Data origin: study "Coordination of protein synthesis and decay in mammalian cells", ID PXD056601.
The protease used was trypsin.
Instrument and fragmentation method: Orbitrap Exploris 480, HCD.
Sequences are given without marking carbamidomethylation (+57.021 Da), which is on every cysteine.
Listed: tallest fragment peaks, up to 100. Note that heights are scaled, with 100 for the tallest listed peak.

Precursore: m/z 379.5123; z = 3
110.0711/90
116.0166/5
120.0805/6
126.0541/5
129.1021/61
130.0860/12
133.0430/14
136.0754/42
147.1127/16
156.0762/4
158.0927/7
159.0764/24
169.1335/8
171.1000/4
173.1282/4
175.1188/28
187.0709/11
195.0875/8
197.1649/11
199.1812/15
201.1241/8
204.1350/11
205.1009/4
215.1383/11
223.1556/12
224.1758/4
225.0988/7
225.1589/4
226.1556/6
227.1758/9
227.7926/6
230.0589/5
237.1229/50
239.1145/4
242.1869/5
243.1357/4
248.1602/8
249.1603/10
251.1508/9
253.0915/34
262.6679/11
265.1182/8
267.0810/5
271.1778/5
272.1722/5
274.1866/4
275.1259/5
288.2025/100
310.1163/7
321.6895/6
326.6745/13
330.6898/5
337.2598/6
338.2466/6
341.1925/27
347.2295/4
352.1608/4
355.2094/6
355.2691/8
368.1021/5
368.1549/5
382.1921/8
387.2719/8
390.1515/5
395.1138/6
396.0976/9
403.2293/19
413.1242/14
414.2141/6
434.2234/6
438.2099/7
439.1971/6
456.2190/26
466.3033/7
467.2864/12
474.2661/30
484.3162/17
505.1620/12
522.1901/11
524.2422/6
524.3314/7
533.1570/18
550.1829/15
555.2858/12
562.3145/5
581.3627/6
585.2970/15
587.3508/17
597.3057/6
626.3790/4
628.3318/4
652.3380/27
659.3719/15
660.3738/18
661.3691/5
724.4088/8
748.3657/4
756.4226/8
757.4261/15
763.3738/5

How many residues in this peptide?
Length: 9 residues.

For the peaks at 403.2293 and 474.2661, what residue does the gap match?
Taking the difference yields 71.0368, in agreement with alanine (A), residue mass 71.0371.

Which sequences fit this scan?
CDHHIADLR
Confidence in the match: firm, 99%
Other candidates: -

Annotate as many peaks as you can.
110.0711 imm. H
133.0430 a1
158.0927 y1-NH3
175.1188 y1
271.1778 y2-NH3
288.2025 y2
390.1515 int. DHH
395.1138 b3-H2O
403.2293 y3
413.1242 b3
474.2661 y4
522.1901 a4
550.1829 b4
587.3508 y5
724.4088 y6
Apparently also in the isolation window: KLLEPVDHGK (3+), giving y1 147.1127, y2 204.1350, b2 242.1869, y3 341.1925, b3 355.2691, y4 456.2190, b4 484.3162, y5 555.2858, b5 581.3627, y6 652.3380